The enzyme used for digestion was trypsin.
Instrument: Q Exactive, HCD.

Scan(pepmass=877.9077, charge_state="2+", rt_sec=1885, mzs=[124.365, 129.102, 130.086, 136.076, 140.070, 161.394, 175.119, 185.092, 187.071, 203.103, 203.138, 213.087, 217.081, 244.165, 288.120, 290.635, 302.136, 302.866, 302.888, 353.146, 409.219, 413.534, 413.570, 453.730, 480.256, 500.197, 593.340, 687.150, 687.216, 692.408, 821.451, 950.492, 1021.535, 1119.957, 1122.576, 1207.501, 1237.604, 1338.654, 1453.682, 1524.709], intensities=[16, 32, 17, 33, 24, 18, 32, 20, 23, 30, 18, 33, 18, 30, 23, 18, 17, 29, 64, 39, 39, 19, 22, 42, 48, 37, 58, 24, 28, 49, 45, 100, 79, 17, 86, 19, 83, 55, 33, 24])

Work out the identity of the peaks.
y1 +R: 175.119
y3 +SF: 409.219
y4 +A: 480.256
y5 +I: 593.340
y6 +V: 692.408
y7 +Q(deam): 821.451
y8 +E: 950.492
y9 +A: 1021.535
y10 +T: 1122.576
y11 +D: 1237.604
y12 +T: 1338.654
y13 +D: 1453.682
y14 +A: 1524.709
b3 +ETA: 302.136
b2-H2O: 213.087
b5-H2O: 500.197
a2: 203.103
internal-AD: 187.071
internal-DT: 217.081
internal-TAD: 288.120

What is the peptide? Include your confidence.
{"ETADTDTAEQ(deam)VIASFR": "secure"}